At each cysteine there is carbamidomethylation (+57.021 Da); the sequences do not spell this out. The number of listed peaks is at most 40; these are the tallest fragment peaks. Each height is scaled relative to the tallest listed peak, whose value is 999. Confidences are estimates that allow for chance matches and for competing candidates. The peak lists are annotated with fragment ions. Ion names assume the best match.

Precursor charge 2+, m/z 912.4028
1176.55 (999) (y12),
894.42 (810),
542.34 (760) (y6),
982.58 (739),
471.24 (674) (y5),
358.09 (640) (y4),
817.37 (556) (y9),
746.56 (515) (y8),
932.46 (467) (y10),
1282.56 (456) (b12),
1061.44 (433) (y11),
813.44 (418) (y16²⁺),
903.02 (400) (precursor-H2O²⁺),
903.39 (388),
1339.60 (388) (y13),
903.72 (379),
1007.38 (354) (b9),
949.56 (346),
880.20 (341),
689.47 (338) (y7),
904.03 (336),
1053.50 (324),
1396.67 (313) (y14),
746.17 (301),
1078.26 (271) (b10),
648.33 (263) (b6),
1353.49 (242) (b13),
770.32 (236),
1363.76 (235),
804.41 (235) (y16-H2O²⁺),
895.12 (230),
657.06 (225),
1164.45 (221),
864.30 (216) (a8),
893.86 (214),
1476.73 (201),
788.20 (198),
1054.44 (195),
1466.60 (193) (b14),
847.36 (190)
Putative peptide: VVDNGYDEDAGFAIN[Ammonia-loss]GGK, moderate
Observed mass: 1822.791 Da

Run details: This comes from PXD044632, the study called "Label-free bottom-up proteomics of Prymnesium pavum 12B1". Source organism: Prymnesium parvum. Conditions of this sample: strain: 12B1; material: lyophilized cell pellet; extract: tryptic peptides (urea/SDS lysate). Digestion protease: trypsin. Setup: Orbitrap Fusion, CID. Fragment masses are of low resolution, good to about 0.5 m/z.